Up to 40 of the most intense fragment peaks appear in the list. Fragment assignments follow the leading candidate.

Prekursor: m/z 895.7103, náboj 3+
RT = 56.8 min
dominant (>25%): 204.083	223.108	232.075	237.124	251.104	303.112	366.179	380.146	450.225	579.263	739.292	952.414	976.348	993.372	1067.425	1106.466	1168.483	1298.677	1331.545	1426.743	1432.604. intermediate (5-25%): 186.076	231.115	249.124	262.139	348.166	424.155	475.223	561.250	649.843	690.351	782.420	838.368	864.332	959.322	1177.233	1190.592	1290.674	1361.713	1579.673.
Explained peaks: 204.083: a2; 231.115: int(FT-H2O); 232.075: b2; 249.124: int(FT); 262.139: y2; 303.112: b3; 380.146: int(YTD); 450.225: y4; 561.250: y5-H2O; 579.263: y5; 739.292: y6; 838.368: y7; 864.332: b8; 952.414: y8; 976.348: b9-NH3; 993.372: b9; 1067.425: y9; 1106.466: b10; 1168.483: y10; 1331.545: y11; 1432.604: y12; 1579.673: y13
Peptide: C[+57.0215]AAFGNNEELFTYTDNVC[+57.0215]ETSDK [secure, 99%]
Modifications: carbamidomethylation on C1 and carbamidomethylation on C18 | Elemental formula: C112H165N29O44S2 | Error: +3.1 ppm | Explained intensity: 61%

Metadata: The digestion used trypsin. Tandem mass spectra were obtained by HCD.